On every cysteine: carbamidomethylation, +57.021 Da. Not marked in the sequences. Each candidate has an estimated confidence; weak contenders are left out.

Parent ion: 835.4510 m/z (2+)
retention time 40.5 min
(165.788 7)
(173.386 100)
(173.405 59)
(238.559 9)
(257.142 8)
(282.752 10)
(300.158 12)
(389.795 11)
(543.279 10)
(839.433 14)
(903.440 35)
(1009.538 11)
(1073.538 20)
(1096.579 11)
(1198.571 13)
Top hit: DIAIALGLPM(+15.99)TAPSGAR
Reliability: 0.60
Measured neutral mass: 1668.887 Da
Fragment annotation:
300.16	b3
839.43	y9-CH4SO
903.44	y9
1009.54	y11-CH4SO
1073.54	y11

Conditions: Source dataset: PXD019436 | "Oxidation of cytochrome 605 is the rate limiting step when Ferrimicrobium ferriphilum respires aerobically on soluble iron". Species sampled: Ferrimicrobium acidiphilum DSM 19497. Conditions of this sample: run type: fraction series; strain: DSM 19497; material: cells; fraction: basic reverse phase fraction 02. The protein sample was treated with trypsin for digestion. Which instrument and fragmentation? Orbitrap Fusion and HCD.